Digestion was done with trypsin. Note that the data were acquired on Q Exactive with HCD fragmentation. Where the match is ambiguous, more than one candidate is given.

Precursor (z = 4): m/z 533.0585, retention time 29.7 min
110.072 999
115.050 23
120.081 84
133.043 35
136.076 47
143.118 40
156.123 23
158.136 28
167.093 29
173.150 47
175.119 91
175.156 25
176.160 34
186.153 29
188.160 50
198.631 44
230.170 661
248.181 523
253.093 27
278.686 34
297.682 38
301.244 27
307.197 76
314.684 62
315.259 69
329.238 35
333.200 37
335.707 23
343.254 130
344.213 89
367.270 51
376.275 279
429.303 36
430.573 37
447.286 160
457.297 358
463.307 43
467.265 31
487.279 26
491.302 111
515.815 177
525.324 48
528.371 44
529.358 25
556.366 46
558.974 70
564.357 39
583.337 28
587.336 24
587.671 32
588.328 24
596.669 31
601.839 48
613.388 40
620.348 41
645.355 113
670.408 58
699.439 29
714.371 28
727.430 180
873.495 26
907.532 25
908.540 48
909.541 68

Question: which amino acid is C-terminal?
K (lysine).

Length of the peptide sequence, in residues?
14 residues.

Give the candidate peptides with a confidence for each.
- [TMT6plex]-INVGGGLSGDHC[Carbamidomethyl]K[TMT6plex]K[TMT6plex]: firm, 99%

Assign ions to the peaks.
110.072 -> imm. H; 115.050 -> int GG; 133.043 -> imm. C(cam); 230.170 -> intact tag; 253.093 -> int DH; 315.259 -> a1; 343.254 -> b1; 344.213 -> y4(3+); 367.270 -> y2(2+); 376.275 -> y1; 429.303 -> a2; 430.573 -> y7(3+); 447.286 -> y3(2+); 457.297 -> b2; 487.279 -> y9(3+); 515.815 -> y4(2+); 528.371 -> a3; 556.366 -> b3; 601.839 -> y6(2+); 613.388 -> b4; 645.355 -> y7(2+); 670.408 -> b5; 699.439 -> a6; 727.430 -> b6; 909.541 -> b8-H2O

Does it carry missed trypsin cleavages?
Total missed: 1 (after K13).